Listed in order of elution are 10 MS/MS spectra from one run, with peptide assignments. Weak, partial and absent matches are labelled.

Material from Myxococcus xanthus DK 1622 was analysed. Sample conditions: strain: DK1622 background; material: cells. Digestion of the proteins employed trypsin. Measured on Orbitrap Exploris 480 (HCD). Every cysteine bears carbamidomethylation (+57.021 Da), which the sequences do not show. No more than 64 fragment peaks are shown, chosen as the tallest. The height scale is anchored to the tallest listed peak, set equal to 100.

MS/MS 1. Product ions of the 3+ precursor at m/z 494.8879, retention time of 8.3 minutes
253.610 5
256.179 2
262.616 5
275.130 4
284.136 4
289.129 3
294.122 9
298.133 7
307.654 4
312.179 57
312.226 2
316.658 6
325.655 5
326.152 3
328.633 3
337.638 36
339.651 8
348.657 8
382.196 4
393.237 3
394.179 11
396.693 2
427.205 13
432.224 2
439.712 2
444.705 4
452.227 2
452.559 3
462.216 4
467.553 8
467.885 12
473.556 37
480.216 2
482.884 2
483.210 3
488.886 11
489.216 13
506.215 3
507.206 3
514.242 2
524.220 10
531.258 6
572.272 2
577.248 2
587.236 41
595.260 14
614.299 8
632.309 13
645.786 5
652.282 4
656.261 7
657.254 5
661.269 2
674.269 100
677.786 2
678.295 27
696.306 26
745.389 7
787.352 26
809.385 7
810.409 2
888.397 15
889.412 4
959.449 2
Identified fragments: y2 (312.179), y3 (427.205), y4 (587.236), y4^2 (294.122), y5 (674.269), y5^2 (337.638), y6 (787.352), y6^2 (394.179), y7 (888.397), y7^2 (444.705), y8 (959.449), y8^2 (480.216), y11^2 (677.786), b4 (524.220), b4^2 (262.616), b5 (595.260), b5^2 (298.133), b6 (696.306), b6^2 (348.657), b7 (809.385), y5-H2O (656.261), y5-H2O^2 (328.633), y11-CH4SO^2 (645.786), b4-H2O (506.215), b4-H2O^2 (253.610), b5-CH4SO (531.258), b5-H2O (577.248), b5-H2O^2 (289.129), b6-CH4SO (632.309), b6-H2O (678.295), b6-H2O^2 (339.651), b7-CH4SO (745.389), b8-H2O^2 (439.712), precursor-CH4SO^3 (473.556), precursor-H2O^3 (488.886), precursor-NH3^3 (489.216)
Match: KM[Oxidation]M[Oxidation]TATLSCDHR (very strong)

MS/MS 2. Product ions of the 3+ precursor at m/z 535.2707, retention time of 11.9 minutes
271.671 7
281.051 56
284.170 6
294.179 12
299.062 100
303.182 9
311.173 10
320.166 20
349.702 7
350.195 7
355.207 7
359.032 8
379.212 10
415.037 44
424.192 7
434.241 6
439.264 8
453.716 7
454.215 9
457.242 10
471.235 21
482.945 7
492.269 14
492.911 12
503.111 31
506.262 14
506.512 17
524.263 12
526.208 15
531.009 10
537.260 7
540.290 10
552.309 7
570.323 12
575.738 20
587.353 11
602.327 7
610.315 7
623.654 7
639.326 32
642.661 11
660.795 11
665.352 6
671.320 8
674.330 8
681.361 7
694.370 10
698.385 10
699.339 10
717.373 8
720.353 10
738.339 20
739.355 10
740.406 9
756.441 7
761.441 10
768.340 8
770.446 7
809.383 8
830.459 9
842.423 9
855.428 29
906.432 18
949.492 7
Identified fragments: y6 (738.339), y7 (809.383), y8 (906.432), y8^2 (453.716), b5 (457.242), b6 (570.323), b7 (698.385), b7^2 (349.702), b4-NH3 (311.173), b6-H2O (552.309), b7-NH3 (681.361), b10-H2O (949.492), b13-NH3^2 (671.320), b14-H2O^2 (720.353)
Match: AAKGELQPATEDM[Oxidation]VK (strong)

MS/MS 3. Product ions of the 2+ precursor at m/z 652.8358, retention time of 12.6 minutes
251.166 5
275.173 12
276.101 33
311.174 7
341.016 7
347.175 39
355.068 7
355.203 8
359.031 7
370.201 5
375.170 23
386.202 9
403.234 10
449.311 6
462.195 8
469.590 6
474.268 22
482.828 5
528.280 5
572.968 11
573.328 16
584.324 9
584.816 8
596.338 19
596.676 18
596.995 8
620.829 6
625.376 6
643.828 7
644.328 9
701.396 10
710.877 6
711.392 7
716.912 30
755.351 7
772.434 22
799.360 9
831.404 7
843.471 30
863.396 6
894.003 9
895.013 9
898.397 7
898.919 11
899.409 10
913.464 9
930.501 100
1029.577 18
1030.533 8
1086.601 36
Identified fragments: y5 (701.396), y6 (772.434), y8 (1029.577), y9 (1086.601), b3 (276.101), precursor-H2O^2 (643.828), precursor-NH3^2 (644.328)
Match: M[Oxidation]AGTRAPSRWR (strong)

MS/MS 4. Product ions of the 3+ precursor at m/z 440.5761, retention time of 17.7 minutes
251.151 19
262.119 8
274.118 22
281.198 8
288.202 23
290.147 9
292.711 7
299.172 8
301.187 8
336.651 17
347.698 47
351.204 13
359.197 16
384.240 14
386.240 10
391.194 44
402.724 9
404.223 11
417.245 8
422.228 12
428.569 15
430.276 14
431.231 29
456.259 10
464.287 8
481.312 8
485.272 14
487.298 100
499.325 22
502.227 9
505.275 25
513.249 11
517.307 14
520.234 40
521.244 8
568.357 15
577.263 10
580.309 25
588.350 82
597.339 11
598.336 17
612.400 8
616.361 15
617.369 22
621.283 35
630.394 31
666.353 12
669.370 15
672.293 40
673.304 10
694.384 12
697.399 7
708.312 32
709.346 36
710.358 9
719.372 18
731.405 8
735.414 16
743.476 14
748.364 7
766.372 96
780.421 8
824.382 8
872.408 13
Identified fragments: y2 (290.147), y3 (391.194), y4 (520.234), y5 (621.283), y6 (708.312), b5 (499.325), b6 (612.400), y4-H2O (502.227), b3-H2O (281.198), b5-H2O (481.312), b9-H2O^2 (456.259)
Match: GKLISLSTETDR (very strong)

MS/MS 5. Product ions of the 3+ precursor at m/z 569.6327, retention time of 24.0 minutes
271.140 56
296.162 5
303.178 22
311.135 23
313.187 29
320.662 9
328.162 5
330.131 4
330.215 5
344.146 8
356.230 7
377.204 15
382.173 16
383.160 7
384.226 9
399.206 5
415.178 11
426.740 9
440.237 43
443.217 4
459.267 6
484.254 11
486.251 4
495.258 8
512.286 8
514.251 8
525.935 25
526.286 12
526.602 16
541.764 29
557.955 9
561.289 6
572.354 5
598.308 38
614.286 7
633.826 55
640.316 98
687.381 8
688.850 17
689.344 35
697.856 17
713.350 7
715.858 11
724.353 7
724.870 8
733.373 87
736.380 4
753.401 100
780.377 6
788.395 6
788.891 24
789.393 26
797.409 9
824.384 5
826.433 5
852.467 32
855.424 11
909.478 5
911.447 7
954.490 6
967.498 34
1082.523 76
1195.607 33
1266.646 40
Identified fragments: y2 (303.178), y3 (440.237), y5 (640.316), y5^2 (320.662), y6 (753.401), y6^2 (377.204), y7 (852.467), y7^2 (426.740), y8 (967.498), y8^2 (484.254), y9 (1082.523), y9^2 (541.764), y10 (1195.607), y10^2 (598.308), y11 (1266.646), y11^2 (633.826), y12^2 (697.856), y13^2 (733.373), y14^2 (797.409), b3 (313.187), b5 (512.286), b8 (855.424), b9 (954.490), y6-NH3 (736.380), y12-H2O^2 (688.850), y12-NH3^2 (689.344), y14-H2O^2 (788.395), y14-NH3^2 (788.891), b3-NH3 (296.162), b5-NH3 (495.258), int AQA (271.140), int QAQ (328.162), int DDV (330.131), int LDD (344.146), int AQAL (384.226), int LDDV (443.217), y14-NH3^2 isotope (789.393)
Match: LQAQALDDVLAEHQR (very strong)

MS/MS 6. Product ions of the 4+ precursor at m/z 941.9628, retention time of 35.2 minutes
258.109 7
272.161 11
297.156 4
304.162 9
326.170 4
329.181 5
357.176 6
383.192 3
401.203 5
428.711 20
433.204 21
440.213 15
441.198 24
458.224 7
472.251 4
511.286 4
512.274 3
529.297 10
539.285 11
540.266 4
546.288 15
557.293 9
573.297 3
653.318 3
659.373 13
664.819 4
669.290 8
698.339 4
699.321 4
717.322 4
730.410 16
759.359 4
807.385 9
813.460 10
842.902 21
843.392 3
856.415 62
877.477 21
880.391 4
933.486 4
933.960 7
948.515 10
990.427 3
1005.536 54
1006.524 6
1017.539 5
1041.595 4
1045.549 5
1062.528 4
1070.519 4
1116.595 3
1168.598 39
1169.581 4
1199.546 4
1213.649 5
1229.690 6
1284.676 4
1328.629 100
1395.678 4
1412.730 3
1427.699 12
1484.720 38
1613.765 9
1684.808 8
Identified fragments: y4 (472.251), y5 (573.297), y7 (759.359), y8 (856.415), y8^2 (428.711), y10 (1070.519), y11 (1199.546), y13 (1395.678), y13^2 (698.339), b17-H2O^2 (933.960), b20-H2O^2 (1062.528)
Match: TTYQLTEEGAVQLIHAEGSLPMPVEDVPGETPEAR (weak)
Another precursor seems to contribute: SIAEGVCYGAFALIEER/2 at m/z 942.96, with b3 (272.161), y2 (304.162), b4 (401.203), y3 (433.204), b5 (458.224), y4 (546.288), b6 (557.293), y5 (659.373), b7 (717.322), y6 (730.410), y7 (877.477), b8 (880.391), y8 (948.515), y9 (1005.536), y10 (1168.598), y11 (1328.629), y12 (1427.699), y13 (1484.720), y14 (1613.765), y15 (1684.808)

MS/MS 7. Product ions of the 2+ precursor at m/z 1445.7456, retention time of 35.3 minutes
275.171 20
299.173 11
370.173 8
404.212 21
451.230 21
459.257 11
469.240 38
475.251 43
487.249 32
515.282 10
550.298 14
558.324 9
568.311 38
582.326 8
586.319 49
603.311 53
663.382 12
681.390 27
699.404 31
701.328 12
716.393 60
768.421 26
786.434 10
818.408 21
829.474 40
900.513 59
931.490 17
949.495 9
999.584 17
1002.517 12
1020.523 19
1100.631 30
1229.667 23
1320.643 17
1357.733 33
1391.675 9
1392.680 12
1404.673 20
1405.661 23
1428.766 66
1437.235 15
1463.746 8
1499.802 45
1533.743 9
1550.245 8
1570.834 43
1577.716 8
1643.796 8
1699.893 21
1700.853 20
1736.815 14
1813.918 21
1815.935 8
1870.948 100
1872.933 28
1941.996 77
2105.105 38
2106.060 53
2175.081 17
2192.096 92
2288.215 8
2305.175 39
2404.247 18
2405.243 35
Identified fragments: y3 (275.171), y4 (404.212), y5 (475.251), y6 (603.311), y7 (716.393), y8 (829.474), y9 (900.513), y10 (999.584), y11 (1100.631), y12 (1229.667), y13 (1357.733), y14 (1428.766), y15 (1499.802), y16 (1570.834), y17 (1699.893), y18 (1813.918), y19 (1870.948), y20 (1941.996), y22 (2192.096), y23 (2305.175), y24 (2404.247), b6 (487.249), b7 (586.319), b8 (699.404), b9 (786.434), b10 (949.495), b11 (1020.523), b14 (1320.643), b15 (1391.675), b17 (1533.743), b23 (2175.081), b24 (2288.215), b5-H2O (370.173), b6-H2O (469.240), b7-H2O (568.311), b8-H2O (681.390), b9-H2O (768.421), b10-H2O (931.490), b11-H2O (1002.517), b18-H2O (1643.796), a6 (459.257), a7 (558.324), precursor-NH3^2 (1437.235), b15 isotope (1392.680), y24 isotope (2405.243)
Match: AGASTVVISYAGNEAAAQETVALLQAEGAK (very strong)

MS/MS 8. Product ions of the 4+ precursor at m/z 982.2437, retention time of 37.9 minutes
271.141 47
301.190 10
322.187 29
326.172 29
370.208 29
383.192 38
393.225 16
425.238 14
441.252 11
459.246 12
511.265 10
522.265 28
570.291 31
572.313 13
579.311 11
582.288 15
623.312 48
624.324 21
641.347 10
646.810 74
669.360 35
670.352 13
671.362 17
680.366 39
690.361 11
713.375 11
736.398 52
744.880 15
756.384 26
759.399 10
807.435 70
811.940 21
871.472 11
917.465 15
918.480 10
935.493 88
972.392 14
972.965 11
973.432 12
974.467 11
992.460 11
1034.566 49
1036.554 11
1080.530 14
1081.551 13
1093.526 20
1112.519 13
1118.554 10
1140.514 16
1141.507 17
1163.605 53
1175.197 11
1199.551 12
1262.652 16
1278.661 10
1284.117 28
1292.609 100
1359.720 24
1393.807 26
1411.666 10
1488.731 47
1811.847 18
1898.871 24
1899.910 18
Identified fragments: y2 (322.187), y3 (393.225), y4 (522.265), y5 (623.312), y6 (736.398), y7 (807.435), y8 (935.493), y9 (1034.566), y10 (1163.605), y11 (1262.652), y12 (1359.720), y12^2 (680.366), y16^2 (871.472), y20^2 (1036.554), b3 (271.141), b4 (370.208), b5 (441.252), b6 (570.291), b7 (669.360), b8 (756.384), b26^2 (1284.117), y8-NH3 (918.480), y8-H2O^2 (459.246), y12-H2O^2 (671.362), int PVE (326.172), int PLGD (383.192), int PVEV (425.238), int PLGDPV (579.311)
Match: AQAVAEVSPDSISYVEAHGTATPLGDPVEVQALTEAFR (very strong)

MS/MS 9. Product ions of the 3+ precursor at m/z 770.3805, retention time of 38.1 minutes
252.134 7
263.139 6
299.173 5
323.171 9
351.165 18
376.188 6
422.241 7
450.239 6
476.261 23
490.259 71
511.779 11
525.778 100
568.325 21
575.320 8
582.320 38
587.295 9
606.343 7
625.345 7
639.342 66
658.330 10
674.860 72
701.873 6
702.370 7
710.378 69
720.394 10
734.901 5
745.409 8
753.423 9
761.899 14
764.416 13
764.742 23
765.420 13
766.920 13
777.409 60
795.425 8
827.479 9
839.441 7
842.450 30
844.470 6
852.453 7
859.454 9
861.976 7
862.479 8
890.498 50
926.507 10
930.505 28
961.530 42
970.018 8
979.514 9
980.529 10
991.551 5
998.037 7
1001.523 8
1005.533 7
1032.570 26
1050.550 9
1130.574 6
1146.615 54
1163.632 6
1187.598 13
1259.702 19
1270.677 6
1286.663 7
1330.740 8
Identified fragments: y7 (745.409), y8 (859.454), y9 (930.505), y10 (1001.523), y11 (1130.574), y12 (1187.598), y13 (1286.663), b3 (376.188)
Match: DIFASGGFEVVGEAANGLEAVEK (strong)

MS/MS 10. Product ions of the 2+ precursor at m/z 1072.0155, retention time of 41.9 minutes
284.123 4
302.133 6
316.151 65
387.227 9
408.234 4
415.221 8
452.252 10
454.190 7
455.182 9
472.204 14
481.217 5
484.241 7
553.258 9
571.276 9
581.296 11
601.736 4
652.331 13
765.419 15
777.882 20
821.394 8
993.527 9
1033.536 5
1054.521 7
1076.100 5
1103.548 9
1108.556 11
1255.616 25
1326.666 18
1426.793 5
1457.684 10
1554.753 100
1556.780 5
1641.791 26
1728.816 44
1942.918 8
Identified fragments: y4 (452.252), y5 (581.296), y6 (652.331), y7 (765.419), y9 (993.527), y10 (1108.556), y11 (1255.616), y12 (1326.666), y14 (1554.753), y14^2 (777.882), y15 (1641.791), y15^2 (821.394), y16 (1728.816), y18 (1942.918), b3 (316.151), b4 (415.221), b5-H2O (484.241), b6-H2O (571.276), a4 (387.227), int DVS-H2O (284.123), int DVS (302.133)
Match: TVDVSSPMAFDEVLAETFGK (very strong)